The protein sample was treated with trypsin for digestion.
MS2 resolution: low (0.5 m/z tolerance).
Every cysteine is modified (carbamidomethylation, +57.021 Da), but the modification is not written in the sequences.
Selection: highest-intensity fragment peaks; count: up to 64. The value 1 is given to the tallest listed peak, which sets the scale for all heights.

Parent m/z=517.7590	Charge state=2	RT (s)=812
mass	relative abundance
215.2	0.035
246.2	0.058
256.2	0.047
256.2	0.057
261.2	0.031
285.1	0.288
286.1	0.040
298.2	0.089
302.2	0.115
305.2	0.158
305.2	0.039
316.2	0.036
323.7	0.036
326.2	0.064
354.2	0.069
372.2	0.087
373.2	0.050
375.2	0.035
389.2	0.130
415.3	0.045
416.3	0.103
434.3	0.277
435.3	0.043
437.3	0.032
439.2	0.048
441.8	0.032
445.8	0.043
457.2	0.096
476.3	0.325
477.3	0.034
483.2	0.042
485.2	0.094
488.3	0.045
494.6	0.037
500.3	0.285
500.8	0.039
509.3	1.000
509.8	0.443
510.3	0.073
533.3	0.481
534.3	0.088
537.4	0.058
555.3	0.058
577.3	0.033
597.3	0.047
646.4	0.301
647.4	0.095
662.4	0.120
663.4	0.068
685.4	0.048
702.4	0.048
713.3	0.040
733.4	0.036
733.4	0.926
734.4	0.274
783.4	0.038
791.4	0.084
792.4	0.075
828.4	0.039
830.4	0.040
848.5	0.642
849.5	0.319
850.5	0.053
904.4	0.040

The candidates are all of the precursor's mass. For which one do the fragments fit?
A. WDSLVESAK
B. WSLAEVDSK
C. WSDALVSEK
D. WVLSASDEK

Result: A, WDSLVESAK.

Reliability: very high, 99%
Fragment ions: 733.4 y7 | 848.5 y8 | 533.3 y5 | 849.5 y8 13C | 646.4 y6 | 285.1 b2-NH3 | 434.3 y4 | 734.4 y7 13C | 305.2 y3 | 389.2 b3 | 302.2 b2 | 416.3 y4-H2O | 647.4 y6 13C | 534.3 y5 13C | 372.2 b3-NH3 | 702.4 a6 | 435.3 y4 13C | 830.4 y8-H2O | 323.7 y6²⁺